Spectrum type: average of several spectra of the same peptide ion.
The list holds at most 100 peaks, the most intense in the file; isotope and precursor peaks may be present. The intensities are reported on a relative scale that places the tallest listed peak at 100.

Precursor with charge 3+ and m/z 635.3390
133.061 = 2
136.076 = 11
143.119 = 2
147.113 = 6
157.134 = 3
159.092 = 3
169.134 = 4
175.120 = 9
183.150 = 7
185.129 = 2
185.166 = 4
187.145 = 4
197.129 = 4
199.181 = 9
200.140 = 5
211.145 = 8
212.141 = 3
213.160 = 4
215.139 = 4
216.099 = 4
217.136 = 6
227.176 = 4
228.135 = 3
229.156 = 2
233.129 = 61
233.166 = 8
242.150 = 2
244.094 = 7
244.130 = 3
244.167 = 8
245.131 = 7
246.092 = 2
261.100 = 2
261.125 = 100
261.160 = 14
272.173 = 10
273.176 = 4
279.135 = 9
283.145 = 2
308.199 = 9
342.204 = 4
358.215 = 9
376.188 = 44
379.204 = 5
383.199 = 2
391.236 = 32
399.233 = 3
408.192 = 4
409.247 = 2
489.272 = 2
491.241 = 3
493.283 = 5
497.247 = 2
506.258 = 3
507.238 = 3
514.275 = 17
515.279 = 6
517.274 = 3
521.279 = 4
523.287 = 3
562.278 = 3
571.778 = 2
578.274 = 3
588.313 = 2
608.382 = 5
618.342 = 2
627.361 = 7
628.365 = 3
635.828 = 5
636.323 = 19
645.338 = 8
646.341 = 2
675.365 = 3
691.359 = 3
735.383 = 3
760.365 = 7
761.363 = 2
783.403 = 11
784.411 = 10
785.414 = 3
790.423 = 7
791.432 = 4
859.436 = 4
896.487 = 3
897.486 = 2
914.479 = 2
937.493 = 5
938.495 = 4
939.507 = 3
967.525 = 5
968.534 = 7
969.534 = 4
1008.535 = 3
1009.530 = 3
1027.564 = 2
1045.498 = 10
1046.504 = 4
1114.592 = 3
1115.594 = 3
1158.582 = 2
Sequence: RLEPGTEIAFYIPNQR
Assignment confidence: 90%
Modified residues: none; Molecular formula: C86H134N24O25; Calculated mass: 1902.9952 Da; Taxon: Escherichia coli
Peaks accounted for:
136.08	imm. Y
175.12	y1
383.20	b7-H2O++
399.23	b3
497.25	y4-NH3
514.28	y4
515.28	y4 isotope
627.36	y5
628.37	y5 isotope
783.40	b7
784.41	b7 isotope
785.41	b7 2nd isotope
790.42	y6
791.43	y6 isotope
896.49	b8
897.49	b8 isotope
937.49	y7
938.50	y7 isotope
939.51	y7 2nd isotope
967.53	b9
1008.54	y8
1009.53	y8 isotope
1114.59	b10
1115.59	b10 isotope

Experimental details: The sample under study is from Escherichia coli. How were the ions fragmented? By HCD.